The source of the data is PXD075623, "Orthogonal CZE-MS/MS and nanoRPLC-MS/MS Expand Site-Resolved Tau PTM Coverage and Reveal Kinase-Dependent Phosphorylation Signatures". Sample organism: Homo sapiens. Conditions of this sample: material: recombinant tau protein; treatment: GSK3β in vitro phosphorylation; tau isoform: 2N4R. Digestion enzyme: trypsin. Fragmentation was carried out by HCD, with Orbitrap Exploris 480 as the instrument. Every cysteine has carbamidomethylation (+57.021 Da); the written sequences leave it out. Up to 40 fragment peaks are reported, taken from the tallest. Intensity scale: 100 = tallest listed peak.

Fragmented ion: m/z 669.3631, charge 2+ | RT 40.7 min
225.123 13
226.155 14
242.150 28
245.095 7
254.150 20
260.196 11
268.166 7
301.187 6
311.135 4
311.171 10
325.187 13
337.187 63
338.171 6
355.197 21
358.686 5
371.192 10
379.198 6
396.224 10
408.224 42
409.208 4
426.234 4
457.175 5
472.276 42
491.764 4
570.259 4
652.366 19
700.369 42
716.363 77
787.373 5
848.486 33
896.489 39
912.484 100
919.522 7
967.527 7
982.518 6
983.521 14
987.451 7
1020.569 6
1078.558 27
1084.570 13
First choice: LQT(fo)APVPMPDLK, 0.90
Mods: formylation on T3 | Molecular formula: C60H100N14O18S | Explained intensity: 29% | Bonds covered: 6 of 11 | From protein: Microtubule-associated protein tau (MAPT, P10636) | Position in protein: 560-571 | Protein's organism: Homo sapiens | Order not shown by the fragments: L1-Q2, P5-V6, P7-M8, P9-D10, L11-K12
Peaks accounted for: 225.123 b2-NH3 | 242.150 b2 | 260.196 y2 | 268.166 int(APV) | 371.192 b3 | 472.276 y4 | 700.369 y6 | 896.489 y8 | 967.527 y9 | 1078.558 y10-H2O